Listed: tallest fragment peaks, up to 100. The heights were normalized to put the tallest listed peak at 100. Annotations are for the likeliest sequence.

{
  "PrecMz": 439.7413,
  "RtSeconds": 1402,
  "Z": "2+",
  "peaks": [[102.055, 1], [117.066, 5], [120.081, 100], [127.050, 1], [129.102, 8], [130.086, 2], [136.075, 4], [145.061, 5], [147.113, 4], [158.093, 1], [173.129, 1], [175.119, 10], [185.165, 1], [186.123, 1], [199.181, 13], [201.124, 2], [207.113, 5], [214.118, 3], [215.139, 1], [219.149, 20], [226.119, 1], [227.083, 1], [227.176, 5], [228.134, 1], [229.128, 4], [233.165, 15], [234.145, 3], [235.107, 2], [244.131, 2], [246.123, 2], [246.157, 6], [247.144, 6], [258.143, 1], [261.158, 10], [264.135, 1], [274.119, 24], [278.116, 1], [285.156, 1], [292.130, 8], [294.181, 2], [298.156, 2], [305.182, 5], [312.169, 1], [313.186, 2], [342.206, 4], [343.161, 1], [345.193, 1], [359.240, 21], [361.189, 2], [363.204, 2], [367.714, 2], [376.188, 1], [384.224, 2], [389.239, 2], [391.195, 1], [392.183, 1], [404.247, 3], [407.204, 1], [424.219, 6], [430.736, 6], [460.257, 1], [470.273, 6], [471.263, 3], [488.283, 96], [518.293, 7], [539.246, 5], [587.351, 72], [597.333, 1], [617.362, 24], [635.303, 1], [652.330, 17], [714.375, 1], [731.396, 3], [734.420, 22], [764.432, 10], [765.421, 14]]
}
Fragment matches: y1 (175.119), y2 (246.157), y3 (359.240), y4 (488.283), y5 (587.351), y5^2 (294.181), y6 (734.420), y6^2 (367.714), b2 (145.061), b3 (292.130), b4 (391.195), y1-17 (158.093), y2-17 (229.128), y4-18 (470.273), b2-18 (127.050), b3-18 (274.119), a2 (117.066), a3 (264.135), a4 (363.204), precursor-18^2 (430.736), SF-28 internal (207.113), FV-28 internal (219.149), SF internal (235.107), FV internal (247.144), FVE internal (376.188), immonium E (102.055), immonium F (120.081)
Likeliest peptide: GSFVEIAR
Confidence: high
Modifications: none
Formula: C39H63N11O12
Theoretical neutral mass: 877.4658 Da
Mass error: +2.6 ppm
Matched intensity: 68%
Bonds covered: 6 of 7
Protein match: NAD-dependent epimerase/dehydratase (Celly_2635, F0R9V7)
Position in protein: 269-276
Taxon: Cellulophaga lytica
Measured neutral mass: 877.468 Da
Order not shown by the fragments: G1-S2

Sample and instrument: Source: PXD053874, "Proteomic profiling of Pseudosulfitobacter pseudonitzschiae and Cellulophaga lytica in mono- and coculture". Species in the dataset: Cellulophaga lytica and Pseudosulfitobacter pseudonitzschiae. Conditions of this sample: material: cells from agar colonies; medium: RMAR agar (1.2% agar). The protease here was trypsin. Acquisition: HCD on Orbitrap Exploris 480.